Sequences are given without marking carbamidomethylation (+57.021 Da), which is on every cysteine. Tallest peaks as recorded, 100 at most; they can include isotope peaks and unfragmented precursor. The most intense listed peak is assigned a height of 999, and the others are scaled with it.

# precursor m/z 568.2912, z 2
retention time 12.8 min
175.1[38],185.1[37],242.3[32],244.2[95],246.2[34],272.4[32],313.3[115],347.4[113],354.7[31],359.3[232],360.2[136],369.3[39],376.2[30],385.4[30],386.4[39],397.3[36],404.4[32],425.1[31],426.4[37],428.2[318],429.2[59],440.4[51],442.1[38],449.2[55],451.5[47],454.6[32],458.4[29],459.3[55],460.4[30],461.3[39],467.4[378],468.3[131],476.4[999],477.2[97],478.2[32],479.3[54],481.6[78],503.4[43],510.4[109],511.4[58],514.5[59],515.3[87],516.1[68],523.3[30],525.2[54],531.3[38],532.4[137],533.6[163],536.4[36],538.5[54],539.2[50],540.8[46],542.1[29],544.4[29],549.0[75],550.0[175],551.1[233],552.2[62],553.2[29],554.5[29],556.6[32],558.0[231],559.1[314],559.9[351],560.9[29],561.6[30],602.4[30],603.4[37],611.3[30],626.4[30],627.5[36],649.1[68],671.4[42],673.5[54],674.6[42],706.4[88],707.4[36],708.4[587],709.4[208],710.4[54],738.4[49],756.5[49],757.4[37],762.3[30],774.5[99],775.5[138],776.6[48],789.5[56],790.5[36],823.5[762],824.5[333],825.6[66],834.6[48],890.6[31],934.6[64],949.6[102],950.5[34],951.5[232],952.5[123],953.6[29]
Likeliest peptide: ALQDPTYTAR
ID confidence: 99%
Calculated mass: 1134.5669 Da | Precursor mass error: +0.8 ppm | Bonds covered: 8 of 9 | Protein match: Hypothetical_protein_-_conserved (LINF_190017000, A0A6L0XFL6) | Protein positions: 256-265
Assigned peaks: 175.1 -> y1, 246.2 -> y2, 347.4 -> y3, 510.4 -> y4, 611.3 -> y5, 708.4 -> y6, 823.5 -> y7, 951.5 -> y8, 476.4 -> y8(2+), 185.1 -> b2, 313.3 -> b3, 428.2 -> b4, 525.2 -> b5, 626.4 -> b6, 890.6 -> b8, 467.4 -> y8-18(2+), 559.1 -> precursor-18(2+), 429.2 -> b4 M+1, 709.4 -> y6 M+1, 824.5 -> y7 M+1, 952.5 -> y8 M+1

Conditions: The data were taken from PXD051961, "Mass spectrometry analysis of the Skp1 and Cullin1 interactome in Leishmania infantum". Taxonomy: Leishmania infantum. Conditions of this sample: material: promastigote cells; genotype: 3xmyc-mCherry::SKP1 tagged; treatment: anti-myc pull-down, bait SKP1; extract: anti-myc immunoprecipitate, on-bead tryptic digest. The proteins underwent trypsin digestion. These are CID spectra acquired on LTQ Orbitrap Velos. Fragment masses are of low resolution, good to about 0.5 m/z.